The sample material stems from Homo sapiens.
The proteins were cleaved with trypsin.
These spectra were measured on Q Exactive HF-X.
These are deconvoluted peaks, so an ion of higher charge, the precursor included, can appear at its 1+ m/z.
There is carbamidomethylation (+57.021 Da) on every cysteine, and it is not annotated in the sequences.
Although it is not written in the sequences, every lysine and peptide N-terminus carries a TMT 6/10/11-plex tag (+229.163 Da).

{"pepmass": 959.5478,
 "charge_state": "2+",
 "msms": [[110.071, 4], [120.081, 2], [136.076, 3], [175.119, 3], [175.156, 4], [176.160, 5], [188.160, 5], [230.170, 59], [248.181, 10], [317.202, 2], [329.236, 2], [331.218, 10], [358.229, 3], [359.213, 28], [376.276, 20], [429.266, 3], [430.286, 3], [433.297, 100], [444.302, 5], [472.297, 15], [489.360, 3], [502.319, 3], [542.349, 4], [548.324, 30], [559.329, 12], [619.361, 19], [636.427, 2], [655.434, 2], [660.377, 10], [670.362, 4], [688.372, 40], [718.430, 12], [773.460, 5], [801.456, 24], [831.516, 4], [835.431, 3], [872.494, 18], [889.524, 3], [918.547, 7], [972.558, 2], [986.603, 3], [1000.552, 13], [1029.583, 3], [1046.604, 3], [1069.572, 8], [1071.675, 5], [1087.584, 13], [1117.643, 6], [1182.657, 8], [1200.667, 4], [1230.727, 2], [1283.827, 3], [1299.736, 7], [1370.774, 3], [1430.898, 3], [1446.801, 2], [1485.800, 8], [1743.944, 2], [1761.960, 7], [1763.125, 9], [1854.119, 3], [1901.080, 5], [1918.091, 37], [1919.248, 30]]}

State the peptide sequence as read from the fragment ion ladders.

Given a precursor m/z of 959.5478 and a charge of 2+, the neutral mass equals 1917.081 Da.

y-ion ladder, read starting at the C-terminus, from H2O plus a proton (19.018):
y1 376.276: +357.258 = K(+229.16)
y2 433.297: +57.021 = G
y3 548.324: +115.027 = a gap consistent with D
y4 619.361: +71.037 = A
y5 718.430: +99.069 = V
y6 831.516: +113.086 = L/I
y7 918.547: +87.031 = S
y8 1046.604: +128.057 = Q
y9 1117.643: +71.039 = A
y10 1230.727: +113.084 = L/I
y12 1446.801: +216.074 = maybe D + T, or E + S; order not shown
Taking the last y ion from MH+ leaves 471.29 = maybe E + L/I, after taking off the terminal +229.16; order not shown

b series, N-terminal residue first, counted from a proton (1.007):
b1 359.213: +358.206 = E with the terminal +229.16
b2 472.297: +113.084 = L/I
b3 559.329: +87.032 = S
b4 688.372: +129.043 = E
b5 801.456: +113.084 = L/I
b6 872.494: +71.038 = A
b7 1000.552: +128.058 = Q
b8 1087.584: +87.032 = S
b9 1200.667: +113.083 = L/I
b10 1299.736: +99.069 = V
b11 1370.774: +71.038 = A
b12 1485.800: +115.026 = a gap consistent with D
Spacing between the final b ion and MH+ minus water: 414.28 = maybe G + K(+229.16); order not shown

That gives ELSELAQSLVA[115.026 Da]GK; these steps do not settle the rest. I and L are not distinguished.

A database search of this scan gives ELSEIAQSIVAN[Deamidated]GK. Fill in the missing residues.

115.026: N[Deamidated], 115.027 by calculation
The whole peptide comes to 1917.082 Da, against 1917.081 measured.

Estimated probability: 0.99
Peaks accounted for: 230.170 -> intact tag; 331.218 -> a1; 359.213 -> b1; 376.276 -> y1; 433.297 -> y2; 444.302 -> a2; 472.297 -> b2; 548.324 -> y3; 559.329 -> b3; 619.361 -> y4; 660.377 -> a4; 670.362 -> b4-H2O; 688.372 -> b4; 718.430 -> y5; 773.460 -> a5; 801.456 -> b5; 831.516 -> y6; 872.494 -> b6; 918.547 -> y7; 972.558 -> a7; 1000.552 -> b7; 1029.583 -> y8-NH3; 1046.604 -> y8; 1069.572 -> b8-H2O; 1087.584 -> b8; 1117.643 -> y9; 1182.657 -> b9-H2O; 1200.667 -> b9; 1230.727 -> y10; 1299.736 -> b10; 1370.774 -> b11; 1446.801 -> y12; 1485.800 -> b12; 1918.091 -> precursor